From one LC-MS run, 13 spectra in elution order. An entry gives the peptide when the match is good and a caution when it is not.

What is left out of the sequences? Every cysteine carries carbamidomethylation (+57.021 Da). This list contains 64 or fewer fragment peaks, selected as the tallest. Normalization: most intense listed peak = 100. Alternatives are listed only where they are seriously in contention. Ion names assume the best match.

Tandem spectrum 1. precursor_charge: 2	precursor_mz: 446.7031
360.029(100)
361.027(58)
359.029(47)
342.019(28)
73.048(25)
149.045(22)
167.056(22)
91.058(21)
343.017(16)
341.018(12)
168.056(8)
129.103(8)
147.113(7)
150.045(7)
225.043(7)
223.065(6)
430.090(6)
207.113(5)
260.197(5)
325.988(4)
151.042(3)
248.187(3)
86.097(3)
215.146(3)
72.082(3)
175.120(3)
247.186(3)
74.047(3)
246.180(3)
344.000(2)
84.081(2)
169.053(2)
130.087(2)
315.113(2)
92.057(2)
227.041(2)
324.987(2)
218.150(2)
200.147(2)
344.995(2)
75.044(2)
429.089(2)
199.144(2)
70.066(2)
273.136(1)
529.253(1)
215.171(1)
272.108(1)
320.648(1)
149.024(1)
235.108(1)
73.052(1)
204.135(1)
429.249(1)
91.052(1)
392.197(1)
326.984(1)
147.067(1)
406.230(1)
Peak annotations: y1 +K = 147.113 | y2 +G = 204.135 | y4 +TT = 406.230 | y1-H2O = 129.103 | y1-NH3 = 130.087 | K-NH3 immonium = 84.081
Putative peptide: (+42.01)-SDNGATTGK, probability 0.40; anything else, probability 0.60

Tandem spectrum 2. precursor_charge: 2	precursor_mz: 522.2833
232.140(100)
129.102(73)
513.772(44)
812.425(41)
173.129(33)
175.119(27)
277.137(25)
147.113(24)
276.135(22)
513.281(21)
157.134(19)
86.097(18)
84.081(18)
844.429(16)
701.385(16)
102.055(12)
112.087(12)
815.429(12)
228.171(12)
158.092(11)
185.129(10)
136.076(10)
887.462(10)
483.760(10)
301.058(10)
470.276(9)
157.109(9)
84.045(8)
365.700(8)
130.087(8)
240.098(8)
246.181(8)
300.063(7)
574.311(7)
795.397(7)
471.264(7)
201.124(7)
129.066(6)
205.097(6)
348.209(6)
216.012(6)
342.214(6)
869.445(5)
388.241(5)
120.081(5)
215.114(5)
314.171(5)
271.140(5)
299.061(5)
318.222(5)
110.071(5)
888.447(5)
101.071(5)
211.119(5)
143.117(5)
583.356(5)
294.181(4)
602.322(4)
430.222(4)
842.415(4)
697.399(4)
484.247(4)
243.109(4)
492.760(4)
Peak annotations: y1 +R = 175.119 | y8 = 887.462 | b4 = 470.276 | b8 = 869.445 | y1-H2O = 157.109 | y1-NH3 = 158.092 | prec-H2O++ = 513.281 | prec-NH3++ = 513.772 | E-H2O immonium = 84.045 | L/I immonium = 86.097 | Q immonium = 101.071 | E immonium = 102.055 | R-NH3 immonium = 112.087
Putative peptide: RLAEAQEAR, probability 0.40; anything else, probability 0.60

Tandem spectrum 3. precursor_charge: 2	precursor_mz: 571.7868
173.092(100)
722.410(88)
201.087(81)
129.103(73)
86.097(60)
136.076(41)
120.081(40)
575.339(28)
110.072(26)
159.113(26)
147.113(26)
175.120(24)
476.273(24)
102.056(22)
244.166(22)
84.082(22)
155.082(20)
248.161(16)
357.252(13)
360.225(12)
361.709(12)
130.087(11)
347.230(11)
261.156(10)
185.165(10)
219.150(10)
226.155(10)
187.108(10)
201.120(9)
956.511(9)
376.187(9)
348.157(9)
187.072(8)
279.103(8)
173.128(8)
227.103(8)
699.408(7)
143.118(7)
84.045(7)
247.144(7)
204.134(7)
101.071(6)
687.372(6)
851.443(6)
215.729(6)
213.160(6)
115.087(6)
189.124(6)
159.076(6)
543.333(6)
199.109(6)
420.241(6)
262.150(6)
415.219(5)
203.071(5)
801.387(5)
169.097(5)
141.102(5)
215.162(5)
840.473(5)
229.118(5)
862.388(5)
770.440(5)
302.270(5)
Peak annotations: none made
Putative peptide: unidentified

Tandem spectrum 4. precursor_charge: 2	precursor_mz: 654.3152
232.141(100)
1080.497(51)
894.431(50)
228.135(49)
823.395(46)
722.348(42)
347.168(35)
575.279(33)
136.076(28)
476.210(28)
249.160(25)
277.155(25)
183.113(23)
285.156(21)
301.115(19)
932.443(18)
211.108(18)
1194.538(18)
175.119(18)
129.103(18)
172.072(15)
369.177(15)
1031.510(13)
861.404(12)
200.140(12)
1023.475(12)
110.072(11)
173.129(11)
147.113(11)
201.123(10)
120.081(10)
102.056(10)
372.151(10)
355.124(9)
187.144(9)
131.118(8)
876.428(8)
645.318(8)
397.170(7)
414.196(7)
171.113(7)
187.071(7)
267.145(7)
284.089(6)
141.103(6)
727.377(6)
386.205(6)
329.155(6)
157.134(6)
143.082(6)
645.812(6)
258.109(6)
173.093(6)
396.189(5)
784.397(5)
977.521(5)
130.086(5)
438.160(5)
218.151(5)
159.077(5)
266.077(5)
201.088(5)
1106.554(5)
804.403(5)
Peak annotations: none made
Putative peptide: no peptide assigned

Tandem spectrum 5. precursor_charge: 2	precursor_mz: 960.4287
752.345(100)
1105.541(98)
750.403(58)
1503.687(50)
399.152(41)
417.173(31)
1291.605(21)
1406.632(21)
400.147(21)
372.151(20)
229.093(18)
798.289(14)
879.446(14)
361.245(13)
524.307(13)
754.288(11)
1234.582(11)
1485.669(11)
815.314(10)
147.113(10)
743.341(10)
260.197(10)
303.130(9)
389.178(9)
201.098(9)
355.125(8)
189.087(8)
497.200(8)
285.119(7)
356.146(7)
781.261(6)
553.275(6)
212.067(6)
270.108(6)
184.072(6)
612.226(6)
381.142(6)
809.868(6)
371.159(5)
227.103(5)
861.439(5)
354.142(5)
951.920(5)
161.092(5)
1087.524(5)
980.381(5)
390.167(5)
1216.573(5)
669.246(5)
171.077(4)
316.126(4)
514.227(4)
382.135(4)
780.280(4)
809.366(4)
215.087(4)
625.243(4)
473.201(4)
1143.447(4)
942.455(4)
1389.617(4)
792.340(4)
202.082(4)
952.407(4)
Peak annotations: none made
Putative peptide: no reliable match

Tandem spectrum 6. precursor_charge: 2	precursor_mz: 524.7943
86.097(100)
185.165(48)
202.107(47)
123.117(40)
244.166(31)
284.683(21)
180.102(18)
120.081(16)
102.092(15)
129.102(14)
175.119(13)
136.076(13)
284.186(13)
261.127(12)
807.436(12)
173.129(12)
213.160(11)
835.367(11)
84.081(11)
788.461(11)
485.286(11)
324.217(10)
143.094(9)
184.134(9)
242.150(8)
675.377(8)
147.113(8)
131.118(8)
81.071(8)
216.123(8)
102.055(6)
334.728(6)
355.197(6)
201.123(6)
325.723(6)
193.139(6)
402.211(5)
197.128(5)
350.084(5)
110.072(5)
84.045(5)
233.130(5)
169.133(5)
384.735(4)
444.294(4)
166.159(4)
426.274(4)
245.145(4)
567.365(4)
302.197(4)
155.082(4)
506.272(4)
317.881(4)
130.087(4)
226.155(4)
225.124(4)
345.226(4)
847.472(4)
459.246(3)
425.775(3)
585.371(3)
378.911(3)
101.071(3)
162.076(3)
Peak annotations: none made
Putative peptide: none found

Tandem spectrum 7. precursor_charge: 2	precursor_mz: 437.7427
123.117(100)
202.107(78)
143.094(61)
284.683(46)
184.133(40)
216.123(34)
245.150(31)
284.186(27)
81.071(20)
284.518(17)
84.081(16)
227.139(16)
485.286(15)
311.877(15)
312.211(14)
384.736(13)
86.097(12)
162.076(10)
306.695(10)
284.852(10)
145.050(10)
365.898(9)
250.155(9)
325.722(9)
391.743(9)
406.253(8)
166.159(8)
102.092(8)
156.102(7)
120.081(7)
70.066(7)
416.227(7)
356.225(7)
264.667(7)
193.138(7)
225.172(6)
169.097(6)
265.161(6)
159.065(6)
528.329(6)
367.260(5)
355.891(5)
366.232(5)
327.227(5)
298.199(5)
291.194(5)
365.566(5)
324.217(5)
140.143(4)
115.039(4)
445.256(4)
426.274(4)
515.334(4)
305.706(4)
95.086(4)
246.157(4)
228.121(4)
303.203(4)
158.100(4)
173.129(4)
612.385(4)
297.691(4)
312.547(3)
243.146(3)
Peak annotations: none made
Putative peptide: unknown

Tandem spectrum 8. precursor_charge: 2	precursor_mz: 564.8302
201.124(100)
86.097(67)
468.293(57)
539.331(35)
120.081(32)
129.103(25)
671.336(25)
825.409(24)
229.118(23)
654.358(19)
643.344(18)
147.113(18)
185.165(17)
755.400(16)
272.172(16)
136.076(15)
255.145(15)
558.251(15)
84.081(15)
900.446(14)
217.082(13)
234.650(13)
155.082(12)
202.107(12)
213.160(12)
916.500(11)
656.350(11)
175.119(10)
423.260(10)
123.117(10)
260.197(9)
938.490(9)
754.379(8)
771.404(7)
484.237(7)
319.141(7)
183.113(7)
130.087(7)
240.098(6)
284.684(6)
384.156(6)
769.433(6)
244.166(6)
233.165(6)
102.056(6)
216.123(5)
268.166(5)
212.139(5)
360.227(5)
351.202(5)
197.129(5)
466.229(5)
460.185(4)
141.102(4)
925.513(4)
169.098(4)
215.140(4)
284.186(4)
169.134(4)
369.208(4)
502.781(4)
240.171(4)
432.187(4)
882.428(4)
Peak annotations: y1 +R = 175.119 | y6 = 656.350 | y7 +L = 769.433 | y8 +F = 916.500 | b2 +VI = 213.160 | b3 +F = 360.227 | a2 = 185.165 | L/I immonium = 86.097 | F immonium = 120.081
Putative peptide: VIFLSSLGHR, probability 0.50; anything else, probability 0.50
Likely interfering peptide: KGEQDIPGLTDAPVPR (3+, m/z 564.97): y2 = 272.172 | y4 = 468.293 | y5 = 539.331 | b5 = 558.251 | y6 = 654.358 | b6 = 671.336 | y7 = 755.400 | b8 = 825.409 | y9 = 925.513 | b9 = 938.490

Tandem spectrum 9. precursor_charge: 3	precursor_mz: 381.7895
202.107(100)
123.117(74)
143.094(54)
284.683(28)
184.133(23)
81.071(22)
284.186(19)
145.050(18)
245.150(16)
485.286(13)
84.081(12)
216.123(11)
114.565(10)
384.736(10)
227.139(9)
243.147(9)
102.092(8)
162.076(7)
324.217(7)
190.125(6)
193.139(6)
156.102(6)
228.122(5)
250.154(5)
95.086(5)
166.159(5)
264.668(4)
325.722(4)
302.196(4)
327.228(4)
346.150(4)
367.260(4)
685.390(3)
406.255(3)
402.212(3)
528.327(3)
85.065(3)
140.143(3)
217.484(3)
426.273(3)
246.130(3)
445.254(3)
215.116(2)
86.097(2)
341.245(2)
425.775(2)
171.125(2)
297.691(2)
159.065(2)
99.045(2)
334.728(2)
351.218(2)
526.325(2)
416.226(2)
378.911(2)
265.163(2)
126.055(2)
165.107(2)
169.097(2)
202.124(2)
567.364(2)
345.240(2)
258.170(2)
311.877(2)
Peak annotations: none made
Putative peptide: unassigned

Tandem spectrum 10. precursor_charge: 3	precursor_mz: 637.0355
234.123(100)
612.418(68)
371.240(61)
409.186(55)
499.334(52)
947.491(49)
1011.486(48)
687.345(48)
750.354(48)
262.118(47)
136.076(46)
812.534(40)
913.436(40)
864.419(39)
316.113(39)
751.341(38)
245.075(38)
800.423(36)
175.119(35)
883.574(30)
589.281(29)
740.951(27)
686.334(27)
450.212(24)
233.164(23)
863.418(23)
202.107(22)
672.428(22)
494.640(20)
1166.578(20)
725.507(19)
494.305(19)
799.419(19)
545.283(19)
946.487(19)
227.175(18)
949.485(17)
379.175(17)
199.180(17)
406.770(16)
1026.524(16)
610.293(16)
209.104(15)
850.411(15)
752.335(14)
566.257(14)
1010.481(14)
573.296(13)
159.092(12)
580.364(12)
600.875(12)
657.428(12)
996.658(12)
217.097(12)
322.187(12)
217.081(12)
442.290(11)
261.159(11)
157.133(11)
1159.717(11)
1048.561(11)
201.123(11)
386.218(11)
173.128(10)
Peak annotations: none made
Putative peptide: unassigned
A peptide near this m/z would explain some peaks: NFFLNWAGM(+15.99)R (2+, m/z 636.30): y1 = 175.119 | b2 = 262.118 | y3 = 379.175 | b3 = 409.186 | y4 = 450.212 | y7 = 863.418 | y8 = 1010.481

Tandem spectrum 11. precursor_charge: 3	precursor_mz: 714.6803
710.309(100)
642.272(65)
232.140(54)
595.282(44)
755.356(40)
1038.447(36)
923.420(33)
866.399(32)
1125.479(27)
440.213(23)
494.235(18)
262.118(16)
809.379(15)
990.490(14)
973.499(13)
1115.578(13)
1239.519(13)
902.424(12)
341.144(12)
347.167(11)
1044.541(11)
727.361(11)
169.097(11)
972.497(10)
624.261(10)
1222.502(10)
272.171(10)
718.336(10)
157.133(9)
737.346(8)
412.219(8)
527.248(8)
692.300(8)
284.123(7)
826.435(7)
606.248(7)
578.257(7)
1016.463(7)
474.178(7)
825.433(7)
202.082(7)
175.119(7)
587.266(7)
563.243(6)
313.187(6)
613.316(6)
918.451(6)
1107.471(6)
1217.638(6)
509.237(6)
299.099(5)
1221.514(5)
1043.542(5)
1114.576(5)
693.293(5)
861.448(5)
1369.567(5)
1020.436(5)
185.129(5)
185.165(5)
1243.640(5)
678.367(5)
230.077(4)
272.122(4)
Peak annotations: y7 = 718.336 | y9 +TV = 918.451 | b7 = 861.448 | b8 +E = 990.490 | y6-NH3 = 587.266 | b8-H2O = 972.497
Putative peptide: SLRDIFEEYATVNADDVGK, probability 0.60; anything else, probability 0.40

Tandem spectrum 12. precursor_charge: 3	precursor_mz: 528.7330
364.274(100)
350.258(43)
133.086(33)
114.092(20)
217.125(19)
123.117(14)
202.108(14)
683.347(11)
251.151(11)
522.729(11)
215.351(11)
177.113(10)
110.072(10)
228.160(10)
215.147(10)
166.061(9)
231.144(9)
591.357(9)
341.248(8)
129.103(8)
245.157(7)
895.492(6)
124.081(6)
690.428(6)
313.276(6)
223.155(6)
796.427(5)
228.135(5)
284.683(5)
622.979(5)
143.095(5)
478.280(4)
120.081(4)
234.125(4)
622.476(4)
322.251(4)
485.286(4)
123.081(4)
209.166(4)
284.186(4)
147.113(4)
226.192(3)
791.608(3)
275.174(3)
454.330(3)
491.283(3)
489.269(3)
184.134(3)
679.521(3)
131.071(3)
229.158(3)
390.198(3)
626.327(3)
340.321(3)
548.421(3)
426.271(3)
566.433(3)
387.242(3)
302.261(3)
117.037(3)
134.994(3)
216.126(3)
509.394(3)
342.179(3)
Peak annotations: none made
Putative peptide: unknown

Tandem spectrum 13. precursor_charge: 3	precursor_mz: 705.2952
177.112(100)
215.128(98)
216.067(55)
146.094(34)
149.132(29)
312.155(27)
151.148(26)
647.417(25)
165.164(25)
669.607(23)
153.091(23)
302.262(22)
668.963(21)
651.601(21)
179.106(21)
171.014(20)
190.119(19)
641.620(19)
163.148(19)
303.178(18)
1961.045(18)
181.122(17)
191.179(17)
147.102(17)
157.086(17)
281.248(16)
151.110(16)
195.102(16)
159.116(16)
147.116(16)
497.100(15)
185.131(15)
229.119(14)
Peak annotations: none made
Putative peptide: unassigned

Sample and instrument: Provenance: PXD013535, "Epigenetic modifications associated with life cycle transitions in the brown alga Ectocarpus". The sample was taken from Ectocarpus siliculosus. The study surveys histone post-translational modifications in the brown alga Ectocarpus by mass spectrometry of gel-purified histones. It combines this census with ChIP-seq and RNA-seq of sporophyte and gametophyte generations to relate histone marks to generation-biased gene expression. The deposited runs are identification runs. Recorded for this sample: strain: Ec32; material: histones from isolated nuclei; extract: acid-extracted histones, SDS-PAGE gel band, protease digest. The sample was digested using trypsin. Setup: Q Exactive HF-X, HCD.